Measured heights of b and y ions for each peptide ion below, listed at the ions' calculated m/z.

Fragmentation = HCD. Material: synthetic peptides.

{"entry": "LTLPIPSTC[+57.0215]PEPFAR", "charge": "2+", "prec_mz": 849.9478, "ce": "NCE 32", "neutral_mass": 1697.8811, "peak_mz": [175.119,215.139,246.156,328.223,425.276,438.705,489.229,490.277,538.360,581.271,637.814,686.340,716.373,742.882,876.403,977.451,1064.483,1161.536,1274.620,1371.673,1484.757], "rel_int": [2,5,1,1,7,1,1,9,1,50,3,3,16,3,6,6,7,100,5,30,1], "assignment": ["y1","b2","y2","b3","b4","y7++","y8++","y4","b5","y10++","y11++","y12++","y6","y13++","y7","y8","y9","y10","y11","y12","y13"]}

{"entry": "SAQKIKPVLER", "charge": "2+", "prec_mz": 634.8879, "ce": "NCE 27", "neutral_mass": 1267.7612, "peak_mz": [159.076,175.119,287.135,304.162,371.235,415.230,417.246,491.824,528.314,547.832,555.853,591.372,613.367,656.409,741.462,854.546,965.614,982.641,1094.657,1110.699], "rel_int": [13,26,27,3,2,22,3,31,65,7,34,15,88,11,100,83,4,28,12,2], "assignment": ["b2","y1","b3","y2","y6++","b4","y3","y8++","b5","b10++","y9++","y10++","y5","b6","y6","y7","b9","y8","b10","y9"]}

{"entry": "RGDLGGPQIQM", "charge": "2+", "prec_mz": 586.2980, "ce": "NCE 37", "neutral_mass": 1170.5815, "peak_mz": [150.058,278.117,327.172,329.157,391.201,391.201,442.241,499.262,556.284,653.337,781.395,894.479], "rel_int": [11,7,3,10,4,4,6,13,83,4,100,21], "assignment": ["y1","y2","b7++","b3","y3","b8++","b4","b5","b6","b7","b8","b9"]}

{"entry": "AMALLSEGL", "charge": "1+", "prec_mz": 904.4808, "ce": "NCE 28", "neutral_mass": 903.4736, "peak_mz": [132.102,189.123,203.085,274.122,318.166,387.206,405.198,500.290,518.282,587.322,631.366,702.403,716.365,773.386], "rel_int": [1,3,16,74,7,100,13,38,21,12,7,3,8,8], "assignment": ["y1","y2","b2","b3","y3","b4","y4","b5","y5","b6","y6","y7","b7","b8"]}

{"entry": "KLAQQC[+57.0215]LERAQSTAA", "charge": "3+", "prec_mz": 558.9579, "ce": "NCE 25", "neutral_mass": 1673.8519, "peak_mz": [161.092,242.186,262.140,285.174,313.223,349.172,365.189,421.731,441.282,486.253,564.303,569.341,599.822,663.851,704.369,707.367,729.371,757.891,793.409,833.411,842.455], "rel_int": [36,1,3,2,1,3,5,4,1,1,2,2,6,32,1,22,4,100,91,2,1], "assignment": ["y2","b2","y3","b5++","b3","y4","b6++","b7++","b4","b8++","b9++","b5","b10++","b11++","y7","b12++","b6","b13++","b14++","y8","b7"]}

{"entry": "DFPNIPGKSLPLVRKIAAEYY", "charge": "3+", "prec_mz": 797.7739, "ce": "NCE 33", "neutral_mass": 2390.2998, "peak_mz": [182.081,263.103,345.145,360.155,474.198,545.224,587.282,616.261,661.877,718.419,761.935,825.983,831.988,854.493,857.440,888.530,903.020,924.049,956.484,959.562,959.567,1013.541,1016.583,1024.089,1065.109,1069.568,1105.620,1112.610,1225.694,1322.747], "rel_int": [56,21,62,9,30,1,20,2,4,2,3,4,1,7,1,2,100,1,2,9,9,3,5,6,16,1,1,2,1,7], "assignment": ["y1","b2","y2","b3","b4","y4","b5","y5","y11++","y12++","y13++","y14++","b15++","y15++","y7","b16++","y16++","b17++","b9","y17++","b18++","y8","y18++","b19++","y19++","b10","b20++","y9","y10","y11"]}

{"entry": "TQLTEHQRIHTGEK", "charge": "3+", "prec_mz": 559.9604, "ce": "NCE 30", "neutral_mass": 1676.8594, "peak_mz": [147.113,230.114,276.155,333.177,343.198,434.225,484.767,553.297,554.299,571.283,573.288,617.818,622.828,668.342,724.884,766.384,788.913,840.469,968.527], "rel_int": [5,35,1,3,4,6,2,10,10,3,1,9,1,38,100,4,5,1,1], "assignment": ["y1","b2","y2","y3","b3","y4","y8++","y9++","b9++","y5","b5","y10++","b10++","y11++","y12++","b13++","y13++","y7","y8"]}

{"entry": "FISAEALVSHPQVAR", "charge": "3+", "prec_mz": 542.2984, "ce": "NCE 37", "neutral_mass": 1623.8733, "peak_mz": [175.119,246.156,261.160,348.192,354.201,397.717,447.251,503.793,539.312,570.336,682.868,707.395,794.427,893.495,1006.579,1077.616,1206.659], "rel_int": [22,10,24,7,7,8,9,11,12,96,12,33,100,71,29,15,8], "assignment": ["y1","y2","b2","b3","y6++","y7++","y8++","y9++","y10++","y5","y13++","y6","y7","y8","y9","y10","y11"]}

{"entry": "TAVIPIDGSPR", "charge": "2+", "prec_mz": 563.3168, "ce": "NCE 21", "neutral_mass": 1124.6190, "peak_mz": [173.092,175.119,272.160,359.204,371.198,385.245,416.225,427.740,477.274,482.297,512.793,531.252,595.381,644.336,710.408,741.389,854.462,854.473,953.541], "rel_int": [9,1,50,1,19,34,2,10,3,1,1,1,1,1,1,100,13,13,7], "assignment": ["b2","y1","b3","y3","y7++","b4","y4","y8++","y9++","b5","y10++","y5","b6","y6","b7","y7","b9","y8","y9"]}

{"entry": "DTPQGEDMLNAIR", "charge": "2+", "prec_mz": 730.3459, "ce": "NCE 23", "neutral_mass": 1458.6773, "peak_mz": [175.119,217.082,288.203,359.240,442.193,473.283,499.215,573.782,586.367,622.309,628.257,672.832,717.408,832.435,874.325,961.477,987.409,1018.499,1146.557,1172.489,1243.610,1285.573], "rel_int": [2,2,1,1,1,2,1,1,1,100,1,1,1,3,1,1,1,7,1,1,3,1], "assignment": ["y1","b2","y2","y3","b4","y4","b5","y10++","y5","y11++","b6","y12++","y6","y7","b8","y8","b9","y9","y10","b11","y11","b12"]}

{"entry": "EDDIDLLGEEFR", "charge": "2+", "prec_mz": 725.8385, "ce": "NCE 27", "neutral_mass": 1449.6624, "peak_mz": [360.104,588.215,637.294,701.299,750.378,863.462,978.489,1206.600], "rel_int": [21,15,100,15,74,31,73,18], "assignment": ["b3","b5","y5","b6","y6","y7","y8","y10"]}